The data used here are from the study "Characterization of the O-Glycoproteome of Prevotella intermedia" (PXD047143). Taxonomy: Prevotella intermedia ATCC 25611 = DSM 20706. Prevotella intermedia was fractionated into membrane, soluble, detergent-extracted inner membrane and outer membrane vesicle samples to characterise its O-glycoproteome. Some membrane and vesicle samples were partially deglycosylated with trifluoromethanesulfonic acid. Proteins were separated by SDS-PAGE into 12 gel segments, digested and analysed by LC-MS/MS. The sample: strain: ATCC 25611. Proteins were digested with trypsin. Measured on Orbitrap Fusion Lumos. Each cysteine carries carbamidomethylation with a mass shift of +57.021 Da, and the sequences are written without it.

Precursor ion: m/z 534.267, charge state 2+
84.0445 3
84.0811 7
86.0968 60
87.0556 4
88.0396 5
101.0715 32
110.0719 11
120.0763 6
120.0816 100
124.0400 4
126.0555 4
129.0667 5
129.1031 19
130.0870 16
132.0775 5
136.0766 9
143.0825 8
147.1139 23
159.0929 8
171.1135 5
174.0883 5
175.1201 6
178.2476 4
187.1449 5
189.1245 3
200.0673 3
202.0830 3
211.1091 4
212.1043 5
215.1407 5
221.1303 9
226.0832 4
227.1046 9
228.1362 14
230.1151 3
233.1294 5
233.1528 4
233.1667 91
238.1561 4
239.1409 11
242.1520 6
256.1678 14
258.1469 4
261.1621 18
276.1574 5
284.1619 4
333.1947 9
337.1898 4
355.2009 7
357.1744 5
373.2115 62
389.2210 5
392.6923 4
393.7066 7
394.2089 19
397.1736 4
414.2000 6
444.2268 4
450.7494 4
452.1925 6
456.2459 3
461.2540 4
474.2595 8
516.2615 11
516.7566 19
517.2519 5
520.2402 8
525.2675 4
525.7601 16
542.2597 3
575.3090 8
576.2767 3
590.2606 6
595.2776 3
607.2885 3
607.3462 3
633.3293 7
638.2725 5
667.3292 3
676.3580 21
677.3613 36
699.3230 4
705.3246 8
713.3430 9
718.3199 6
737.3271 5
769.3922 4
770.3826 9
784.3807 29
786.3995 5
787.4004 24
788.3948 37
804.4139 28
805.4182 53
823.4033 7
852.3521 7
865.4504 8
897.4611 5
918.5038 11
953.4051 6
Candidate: (+42.01)-QIAHDQWK, tentative
Assignments:
* 147.1139 = y1+
* 333.1947 = y2+
* 461.2540 = y3+
* 576.2767 = y4+
* 713.3430 = y5+
* 357.1744 = y5++
* 784.3807 = y6+
* 392.6923 = y6++
* 897.4611 = y7+
* 284.1619 = b2+
* 355.2009 = b3+
* 607.2885 = b5+
* 129.1031 = y1-H2O+
* 130.0870 = y1-NH3+
* 444.2268 = y3-NH3+
* 337.1898 = b3-H2O+
* 590.2606 = b5-NH3+
* 718.3199 = b6-NH3+
* 143.0825 = a1+
* 256.1678 = a2+
* 525.2675 = precursor-H2O++
* 525.7601 = precursor-NH3++
* 452.1925 = internal-AHDQ
* 84.0445 = imm. Q-NH3
* 84.0811 = imm. K-NH3
* 86.0968 = imm. L/I
* 88.0396 = imm. D
* 101.0715 = imm. Q
* 110.0719 = imm. H
* 159.0929 = imm. W